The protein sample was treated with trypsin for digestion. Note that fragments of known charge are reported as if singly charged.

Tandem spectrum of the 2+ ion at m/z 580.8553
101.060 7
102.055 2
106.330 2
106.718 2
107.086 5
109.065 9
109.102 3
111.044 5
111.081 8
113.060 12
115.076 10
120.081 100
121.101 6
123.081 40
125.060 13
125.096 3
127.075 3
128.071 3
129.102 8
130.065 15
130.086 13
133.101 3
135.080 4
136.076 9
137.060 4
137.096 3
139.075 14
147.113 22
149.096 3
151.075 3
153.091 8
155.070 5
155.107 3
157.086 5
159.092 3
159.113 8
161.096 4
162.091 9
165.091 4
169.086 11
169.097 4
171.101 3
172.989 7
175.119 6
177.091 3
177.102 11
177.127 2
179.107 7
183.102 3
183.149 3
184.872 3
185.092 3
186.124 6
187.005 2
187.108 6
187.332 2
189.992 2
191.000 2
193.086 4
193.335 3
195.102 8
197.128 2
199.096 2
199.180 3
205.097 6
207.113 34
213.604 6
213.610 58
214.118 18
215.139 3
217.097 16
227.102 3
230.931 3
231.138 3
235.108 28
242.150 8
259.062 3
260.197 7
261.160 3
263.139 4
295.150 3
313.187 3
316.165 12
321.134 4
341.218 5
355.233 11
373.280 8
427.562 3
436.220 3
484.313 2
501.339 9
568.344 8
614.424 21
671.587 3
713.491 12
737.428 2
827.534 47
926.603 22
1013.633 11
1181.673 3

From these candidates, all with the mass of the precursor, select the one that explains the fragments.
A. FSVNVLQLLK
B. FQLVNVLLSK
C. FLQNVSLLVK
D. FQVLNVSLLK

FSVNVLQLLK, candidate A.

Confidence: 0.99
Fragment ions: imm. F 120.081, y1-H2O 129.102, y1-NH3 130.086, y1 147.113, internal-SV-CO 159.113, internal-SV-H2O 169.097, internal-VN-CO 186.124, internal-SV 187.108, a2 207.113, internal-VN 214.118, b2-H2O 217.097, b2 235.108, internal-LQ 242.150, y2 260.197, internal-VNV 313.187, b3-H2O 316.165, internal-VLQ 341.218, internal-LQL 355.233, y3 373.280, y4-NH3 484.313, y4 501.339, y5 614.424, y6 713.491, y7 827.534, y8 926.603, y9 1013.633